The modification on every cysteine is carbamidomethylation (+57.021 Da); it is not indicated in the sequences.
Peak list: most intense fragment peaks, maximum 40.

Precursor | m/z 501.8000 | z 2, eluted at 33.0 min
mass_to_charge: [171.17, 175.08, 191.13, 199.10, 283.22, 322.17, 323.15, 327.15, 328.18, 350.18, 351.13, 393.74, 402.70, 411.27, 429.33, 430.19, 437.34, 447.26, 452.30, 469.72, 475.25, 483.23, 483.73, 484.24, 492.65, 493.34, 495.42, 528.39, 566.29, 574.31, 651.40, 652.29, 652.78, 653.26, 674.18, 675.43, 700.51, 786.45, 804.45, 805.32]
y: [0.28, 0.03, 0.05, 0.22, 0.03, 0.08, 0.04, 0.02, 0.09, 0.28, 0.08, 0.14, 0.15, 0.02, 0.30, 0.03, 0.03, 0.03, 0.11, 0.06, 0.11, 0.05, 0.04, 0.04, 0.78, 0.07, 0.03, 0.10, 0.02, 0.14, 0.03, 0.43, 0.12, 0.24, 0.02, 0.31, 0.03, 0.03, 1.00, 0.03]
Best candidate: VVEFVPGKK - 0.99
Mods: none
Matched intensity: 68%
Cleavages seen: 5 of 8
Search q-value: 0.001
Protein's organism: Prymnesium parvum
Order not fixed by the main ion series: P6-K9
Identified fragments: y(7)+ = 804.45, precursor-H2O++ = 492.65, y(6)+ = 675.43, y(4)+ = 429.33, a(2)+ = 171.17, b(2)+ = 199.10, y(7)++ = 402.70, y(7)-H2O++ = 393.74, b(5)+ = 574.31, y(8)++ = 452.30, b(4)+ = 475.25, y(5)+ = 528.39, b(3)+ = 328.18, y(4)+ M+1 = 430.19, a(4)+ = 447.26, y(7)-H2O+ = 786.45, y(7)+ M+1 = 805.32, y(4)-H2O+ = 411.27

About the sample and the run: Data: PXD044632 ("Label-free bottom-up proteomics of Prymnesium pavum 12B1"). The material is from Prymnesium parvum. Sample conditions: strain: 12B1; material: lyophilized cell pellet; extract: tryptic peptides (urea/SDS lysate). Proteins were cut into peptides with trypsin. The fragmentation method was CID, and the measurements were made on Orbitrap Fusion. Fragment m/z values are accurate only to about 0.5.